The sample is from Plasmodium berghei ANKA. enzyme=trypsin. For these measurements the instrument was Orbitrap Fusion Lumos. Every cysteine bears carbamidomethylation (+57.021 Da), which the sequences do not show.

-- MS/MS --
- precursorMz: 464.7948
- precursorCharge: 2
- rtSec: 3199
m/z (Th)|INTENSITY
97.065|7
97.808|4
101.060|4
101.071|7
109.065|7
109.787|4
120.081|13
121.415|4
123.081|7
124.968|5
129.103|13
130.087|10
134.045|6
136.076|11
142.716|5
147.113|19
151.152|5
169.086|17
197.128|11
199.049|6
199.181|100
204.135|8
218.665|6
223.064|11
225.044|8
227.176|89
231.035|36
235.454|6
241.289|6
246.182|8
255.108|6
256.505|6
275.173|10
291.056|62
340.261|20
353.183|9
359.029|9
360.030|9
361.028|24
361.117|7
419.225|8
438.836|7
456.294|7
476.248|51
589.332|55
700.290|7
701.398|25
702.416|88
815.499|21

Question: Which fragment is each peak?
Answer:
mz,ion
147.11,y1
204.14,y2
275.17,y3
419.23,y5
476.25,y6
589.33,y7
702.42,y8
815.50,y9
227.18,b2
340.26,b3
129.10,y1-H2O
130.09,y1-NH3
199.18,a2

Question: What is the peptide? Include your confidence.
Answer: ILLLGGSAGK - near certain

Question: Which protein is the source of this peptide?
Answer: P-loop containing nucleoside triphosphate hydrolase, putative (PBANKA_0202500, A0A509AEX5), residues 325 to 334.

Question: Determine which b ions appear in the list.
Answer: b2 and b3.

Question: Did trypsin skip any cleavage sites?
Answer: None present.

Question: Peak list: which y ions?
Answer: y1, y2, y3, y5, y6, y7, y8 and y9.